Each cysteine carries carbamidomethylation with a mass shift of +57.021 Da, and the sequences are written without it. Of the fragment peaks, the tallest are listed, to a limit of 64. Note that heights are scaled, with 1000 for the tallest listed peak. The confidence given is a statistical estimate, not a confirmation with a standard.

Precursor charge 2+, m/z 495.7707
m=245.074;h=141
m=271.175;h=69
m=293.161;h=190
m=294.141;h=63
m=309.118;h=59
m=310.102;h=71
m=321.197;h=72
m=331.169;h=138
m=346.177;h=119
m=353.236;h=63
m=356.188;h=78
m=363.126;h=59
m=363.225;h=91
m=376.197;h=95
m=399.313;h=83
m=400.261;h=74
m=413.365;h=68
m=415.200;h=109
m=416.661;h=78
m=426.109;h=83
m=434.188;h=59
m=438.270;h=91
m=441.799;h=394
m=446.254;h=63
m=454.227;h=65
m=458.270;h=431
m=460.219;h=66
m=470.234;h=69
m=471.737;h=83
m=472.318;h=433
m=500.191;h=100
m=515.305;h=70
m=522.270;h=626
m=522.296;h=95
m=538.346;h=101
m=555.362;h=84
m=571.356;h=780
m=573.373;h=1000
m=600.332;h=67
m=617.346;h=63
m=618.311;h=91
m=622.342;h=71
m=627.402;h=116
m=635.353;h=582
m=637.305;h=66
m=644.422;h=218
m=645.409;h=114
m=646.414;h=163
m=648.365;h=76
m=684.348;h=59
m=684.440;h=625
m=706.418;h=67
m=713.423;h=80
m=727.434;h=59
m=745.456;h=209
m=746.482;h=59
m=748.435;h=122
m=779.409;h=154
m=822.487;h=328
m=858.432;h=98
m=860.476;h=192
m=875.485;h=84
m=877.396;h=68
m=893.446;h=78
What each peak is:
571.356	y(5)-CH4SO
522.270	y(4)
684.440	y(6)-CH4SO
635.353	y(5)
458.270	y(4)-CH4SO
748.435	y(6)
356.188	b(3)
617.346	y(5)-H2O
Top candidate: NQIISIM[Oxidation]R [high, 90%]
PTMs: oxidation on M7 | Monoisotopic mass: 989.5328 Da | Precursor mass error: -6.0 ppm | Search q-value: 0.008 | Protein: Switch-activating protein 1 (sap1, P40847) | Position in protein: 83-90 | Protein's organism: Schizosaccharomyces pombe | Neutral mass: 989.527 Da | Order taken from the database: N1-Q2, S5-R8

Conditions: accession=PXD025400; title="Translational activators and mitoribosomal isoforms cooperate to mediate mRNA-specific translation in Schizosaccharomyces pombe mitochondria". Sample species: Schizosaccharomyces pombe 927. The study identifies translational activators (Cbp7, Cbp8) and partners controlling Cytb and Cox1 synthesis in fission yeast mitochondria. cMyc-tagged Cbp7, Mrh5 and Ppr4 were immunoprecipitated from mitochondrial extracts, with an untagged wild type as control, and co-purifying proteins were identified by LC-MS/MS. Recorded for this sample: material: mitochondria; extract: anti-cMyc immunoprecipitate. Digestion: trypsin. Run on timsTOF Pro.